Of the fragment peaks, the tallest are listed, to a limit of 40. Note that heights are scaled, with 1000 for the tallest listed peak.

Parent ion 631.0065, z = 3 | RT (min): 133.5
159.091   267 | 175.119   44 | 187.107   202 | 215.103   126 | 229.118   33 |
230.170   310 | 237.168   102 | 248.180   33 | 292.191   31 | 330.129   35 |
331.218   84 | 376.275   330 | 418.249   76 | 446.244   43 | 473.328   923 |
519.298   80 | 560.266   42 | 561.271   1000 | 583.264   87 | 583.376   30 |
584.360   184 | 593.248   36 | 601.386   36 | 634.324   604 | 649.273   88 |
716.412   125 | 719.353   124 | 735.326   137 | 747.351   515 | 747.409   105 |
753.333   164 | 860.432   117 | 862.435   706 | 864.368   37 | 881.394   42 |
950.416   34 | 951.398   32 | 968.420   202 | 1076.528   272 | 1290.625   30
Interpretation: (tmt)-TSTDLDVDVDQPK(tmt) [99%]
Mods: a TMT 6/10/11-plex tag on the N-terminus and a TMT 6/10/11-plex tag on K13; Monoisotopic mass: 1889.9988 Da; Bonds covered: 11 of 12; Measured neutral mass: 1889.998 Da
Ions assigned:
y1 +K(tmt)	376.275
y2 +P	473.328
y2²⁺	237.168
y3 +Q	601.386
y4 +D	716.412
b1 +(tmt)-T	331.218
b2 +S	418.249
b3 +T	519.298
b4 +D	634.324
b5 +L	747.409
b6 +D	862.435
b8 +VD	1076.528
b10 +VD	1290.625
y3-H2O	583.376
y3-NH3	584.360
internal-DV-CO	187.107
internal-DV	215.103
internal-DL	229.118
internal-DVD	330.129
intact tag	230.170

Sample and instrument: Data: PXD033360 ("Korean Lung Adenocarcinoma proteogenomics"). Organism(s): Homo sapiens. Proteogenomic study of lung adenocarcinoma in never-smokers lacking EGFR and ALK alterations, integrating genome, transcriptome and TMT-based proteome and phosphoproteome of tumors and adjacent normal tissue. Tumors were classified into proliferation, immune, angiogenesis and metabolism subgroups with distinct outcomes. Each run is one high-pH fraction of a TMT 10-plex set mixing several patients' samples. Conditions of this sample: material: lung tissue; clinical group: never-smoker lung adenocarcinoma without EGFR or ALK alteration; extract: tryptic peptides, high-pH reversed-phase fraction, global proteome; fraction: 14. Proteins were proteolysed with trypsin. How were the spectra acquired? On Q Exactive, using HCD.